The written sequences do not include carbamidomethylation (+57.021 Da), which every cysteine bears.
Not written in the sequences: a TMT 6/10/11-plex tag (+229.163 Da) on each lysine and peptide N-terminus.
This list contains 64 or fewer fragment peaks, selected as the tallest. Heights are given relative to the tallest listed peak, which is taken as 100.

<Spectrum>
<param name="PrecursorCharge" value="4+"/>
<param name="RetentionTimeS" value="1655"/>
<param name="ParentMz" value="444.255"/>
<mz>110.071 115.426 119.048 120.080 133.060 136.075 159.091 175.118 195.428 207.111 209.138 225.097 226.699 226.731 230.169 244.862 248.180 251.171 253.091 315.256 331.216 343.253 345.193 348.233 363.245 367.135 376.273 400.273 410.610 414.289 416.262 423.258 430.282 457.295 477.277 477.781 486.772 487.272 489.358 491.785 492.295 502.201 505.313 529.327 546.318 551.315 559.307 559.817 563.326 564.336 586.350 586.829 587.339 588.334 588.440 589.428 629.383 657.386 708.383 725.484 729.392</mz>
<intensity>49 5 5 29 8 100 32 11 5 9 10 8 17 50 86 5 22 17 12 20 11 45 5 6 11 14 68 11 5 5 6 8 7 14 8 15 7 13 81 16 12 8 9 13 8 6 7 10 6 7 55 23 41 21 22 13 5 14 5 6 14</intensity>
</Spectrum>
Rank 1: IWGAYNDHVLK
Conf.: 0.99
Other contenders: -
Modified residues: only the fixed ones | Theoretical neutral mass: 1772.9979 Da | Matched intensity: 55% | Cleavages seen: 8 of 10 | Precursor neutral mass: 1772.991 Da
Ions assigned:
mz,ion
376.273,y1
489.358,y2
725.484,y4
363.245,y4(2+)
477.781,y6(2+)
559.307,y7(2+)
343.253,b1
529.327,b2
586.350,b3
657.386,b4
315.256,a1
225.097,internal-DH-CO
253.091,internal-DH
367.135,internal-NDH
110.071,H immonium
136.075,Y immonium
159.091,W immonium
230.169,intact tag

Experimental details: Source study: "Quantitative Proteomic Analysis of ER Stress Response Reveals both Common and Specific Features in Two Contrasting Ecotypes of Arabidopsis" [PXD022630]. The sample was sourced from Arabidopsis thaliana. Recorded for this sample: material: whole seedlings. Digested with trypsin. Precursors were fragmented using HCD; instrument: Q Exactive.